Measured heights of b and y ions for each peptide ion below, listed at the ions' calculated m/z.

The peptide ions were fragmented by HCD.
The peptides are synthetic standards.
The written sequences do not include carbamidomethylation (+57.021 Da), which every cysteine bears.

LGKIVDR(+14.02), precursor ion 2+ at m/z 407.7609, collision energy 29
171.113 4 b2
189.135 24 y1
299.208 13 b3
304.162 8 y2
322.708 32 y5^2
351.219 54 y6^2
403.230 67 y3
412.292 15 b4
511.360 1 b5
516.314 100 y4
626.387 2 b6
644.409 13 y5
701.430 37 y6

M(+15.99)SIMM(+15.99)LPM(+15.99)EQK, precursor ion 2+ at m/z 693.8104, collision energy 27
147.113 12 y1
235.075 42 b2
275.171 7 y2
348.159 77 b3
404.214 6 y3
454.714 1 y7^2
479.199 10 b4
520.235 13 y8^2
551.249 5 y4
576.777 6 y9^2
626.235 8 b5
648.302 100 y5
739.319 10 b6
761.386 36 y6
908.422 42 y7
1039.462 83 y8
1152.546 22 y9
1239.578 9 y10

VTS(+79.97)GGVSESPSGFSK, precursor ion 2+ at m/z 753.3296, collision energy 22
147.113 5 y1
201.123 14 b2
234.145 19 y2
368.122 10 b3
381.213 3 y3
438.235 6 y4
482.165 9 b5
525.267 3 y5
581.233 21 b6
622.320 37 y6
653.272 12 y13^2
668.265 5 b7
703.795 23 y14^2
709.352 57 y7
797.308 10 b8
838.394 24 y8
884.340 11 b9
925.426 100 y9
1024.495 14 y10
1068.425 2 b11
1081.516 12 y11
1138.537 15 y12
1272.514 6 b13
1305.536 12 y13
1359.546 3 b14

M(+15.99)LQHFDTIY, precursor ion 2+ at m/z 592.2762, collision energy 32
182.081 100 y1
261.127 5 b2
295.165 17 y2
389.185 9 b3
394.673 20 b6^2
445.197 16 b7^2
526.244 26 b4
673.313 19 b5
788.340 50 b6
889.387 94 b7
1002.471 15 b8

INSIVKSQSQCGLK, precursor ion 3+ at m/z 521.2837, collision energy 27
147.113 3 y1
228.134 18 b2
315.166 7 b3
317.218 2 y3
477.249 2 y4
518.266 12 y9^2
567.800 38 y10^2
624.342 16 y11^2
667.858 100 y12^2
692.340 7 y6
724.880 74 y13^2
820.398 3 y7
907.430 16 y8
1035.525 5 y9
1134.594 2 y10

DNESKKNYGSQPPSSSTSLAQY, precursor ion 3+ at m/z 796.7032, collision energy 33
182.081 83 y1
230.077 43 b2
310.140 49 y2
359.120 28 b3
381.177 10 y3
446.152 10 b4
562.254 4 b10^2
626.284 100 b11^2
674.810 13 b12^2
702.342 6 b6
723.336 4 b13^2
766.852 22 b14^2
810.368 19 b15^2
816.385 7 b7
853.884 14 b16^2
904.408 14 b17^2
947.924 22 b18^2
1004.466 12 b19^2
1137.542 7 y11
1251.560 32 b11

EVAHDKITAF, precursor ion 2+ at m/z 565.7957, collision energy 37
166.086 100 y1
229.118 27 b2
237.123 42 y2
338.171 4 y3
416.222 28 y7^2
437.214 18 b4
447.738 3 b8^2
451.255 7 y4
451.740 19 y8^2
483.256 3 b9^2
552.241 26 b5
579.350 7 y5
680.336 27 b6
694.377 14 y6
793.420 11 b7
831.436 9 y7
894.468 4 b8
902.473 8 y8
965.505 3 b9

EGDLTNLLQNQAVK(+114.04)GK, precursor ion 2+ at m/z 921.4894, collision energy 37
147.113 5 y1
204.134 35 y2
302.098 38 b3
415.182 7 b4
446.272 100 y3
516.230 7 b5
545.341 31 y4
616.378 27 y5
630.273 8 b6
743.357 9 b7
744.436 9 y6
858.479 27 y7
986.538 18 y8
1099.622 24 y9
1212.706 8 y10
1326.749 5 y11

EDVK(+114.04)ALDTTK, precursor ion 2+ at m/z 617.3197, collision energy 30
147.113 14 y1
245.077 28 b2
248.160 14 y2
344.145 4 b3
349.208 24 y3
445.751 24 y7^2
464.235 37 y4
495.285 35 y8^2
552.798 3 y9^2
577.319 37 y5
586.283 5 b4
648.356 100 y6
657.320 1 b5
770.404 2 b6
885.431 3 b7
890.494 42 y7
989.563 10 y8
1104.589 1 y9

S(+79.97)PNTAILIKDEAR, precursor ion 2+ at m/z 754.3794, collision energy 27
175.119 8 y1
246.156 23 y2
375.199 15 y3
379.101 6 b3
480.149 4 b4
490.226 10 y4
551.186 5 b5
565.332 25 y10^2
618.321 24 y5
622.354 46 y11^2
664.270 5 b6
670.880 100 y12^2
731.405 27 y6
844.489 55 y7
957.573 44 y8
1028.610 36 y9
1129.658 45 y10
1243.700 4 y11
1262.603 3 b11

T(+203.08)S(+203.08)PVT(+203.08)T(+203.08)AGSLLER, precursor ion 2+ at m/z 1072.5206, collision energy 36
175.119 100 y1
417.246 9 y3
530.330 10 y4
674.383 91 y6
745.420 74 y7
1049.547 52 y8
1353.674 13 y9
1549.796 81 y11

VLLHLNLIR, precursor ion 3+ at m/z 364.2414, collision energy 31
175.119 22 y1
213.160 5 b2
288.203 6 y2
383.240 97 y6^2
401.287 7 y3
439.782 12 y7^2
496.324 4 y8^2
515.330 53 y4
628.414 100 y5
765.473 31 y6
878.557 2 y7

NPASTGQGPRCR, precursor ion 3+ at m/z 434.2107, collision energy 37
175.119 15 y1
212.103 14 b2
283.140 2 b3
294.655 4 y4^2
323.166 15 y5^2
335.150 13 y2
387.195 10 y6^2
415.706 58 y7^2
466.230 57 y8^2
509.746 100 y9^2
545.265 74 y10^2
593.791 3 y11^2